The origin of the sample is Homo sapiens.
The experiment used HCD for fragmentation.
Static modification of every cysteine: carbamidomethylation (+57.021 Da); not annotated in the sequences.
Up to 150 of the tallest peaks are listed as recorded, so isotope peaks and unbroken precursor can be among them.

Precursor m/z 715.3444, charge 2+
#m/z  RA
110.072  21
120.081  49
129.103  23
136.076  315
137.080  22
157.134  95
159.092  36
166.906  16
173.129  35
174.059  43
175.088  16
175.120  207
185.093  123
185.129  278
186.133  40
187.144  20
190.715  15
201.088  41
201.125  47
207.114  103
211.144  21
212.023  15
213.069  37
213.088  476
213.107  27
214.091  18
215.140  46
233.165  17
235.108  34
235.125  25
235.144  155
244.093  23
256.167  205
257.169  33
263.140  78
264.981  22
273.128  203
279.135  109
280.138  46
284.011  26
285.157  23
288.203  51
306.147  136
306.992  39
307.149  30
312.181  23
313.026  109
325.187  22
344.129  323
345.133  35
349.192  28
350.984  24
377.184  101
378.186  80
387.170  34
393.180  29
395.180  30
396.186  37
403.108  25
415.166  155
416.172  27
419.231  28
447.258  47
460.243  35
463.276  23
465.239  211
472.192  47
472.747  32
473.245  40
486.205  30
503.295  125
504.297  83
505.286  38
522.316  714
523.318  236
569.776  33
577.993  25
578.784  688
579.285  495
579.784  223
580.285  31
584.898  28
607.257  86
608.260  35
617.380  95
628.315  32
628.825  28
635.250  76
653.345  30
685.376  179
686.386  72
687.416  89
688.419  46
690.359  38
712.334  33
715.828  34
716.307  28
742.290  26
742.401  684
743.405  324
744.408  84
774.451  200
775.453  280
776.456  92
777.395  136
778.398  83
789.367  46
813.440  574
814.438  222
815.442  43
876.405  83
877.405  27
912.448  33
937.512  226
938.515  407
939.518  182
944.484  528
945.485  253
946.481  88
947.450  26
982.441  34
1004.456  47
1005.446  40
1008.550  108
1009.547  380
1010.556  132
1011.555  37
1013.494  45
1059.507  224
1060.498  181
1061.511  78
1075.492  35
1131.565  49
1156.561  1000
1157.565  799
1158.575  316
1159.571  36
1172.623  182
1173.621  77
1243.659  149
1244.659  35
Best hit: [Carbamyl]-MVPDMAGYPHIR
Probability: 99%
Modifications: carbamylation on the N-terminus; Molecular formula: C62H96N18O17S2; Calculated monoisotopic mass: 1428.6642 Da; Precursor mass error: +7.0 ppm; Source protein: E3 ubiquitin-protein ligase Arkadia (RNF111, Q6ZNA4); Location: 850-861
Explained peaks: y10 = 1156.561; y10 13C = 1157.565; y4 = 522.316; y10++ = 578.784; y6 = 742.401; y7 = 813.440; y8 = 944.484; y10++ 13C = 579.285; internal PD = 213.088; y6 13C = 743.405; internal PDM = 344.129; y10 13C2 = 1158.575; Y immonium = 136.076; y8 13C = 945.485; y4 13C = 523.318; y9 = 1059.507; y10++ 13C2 = 579.784; y7 13C = 814.438; y1 = 175.120; y5 = 685.376; internal PDMA = 415.166; internal PD-CO = 185.093; y8 13C2 = 946.481; y6 13C2 = 744.408; internal PDMAGY = 635.250; y5 13C = 686.386; y2 = 288.203; y7 13C2 = 815.442; y4-NH3 = 505.286; y10 13C3 = 1159.571; internal PDM 13C = 345.133; y10-H2O++ = 569.776; y11++ = 628.315; y8++ = 472.747; y10++ 13C3 = 580.285; b4 = 486.205; internal PDMA 13C = 416.172; Y immonium 13C = 137.080; H immonium = 110.072; internal PD 13C = 214.091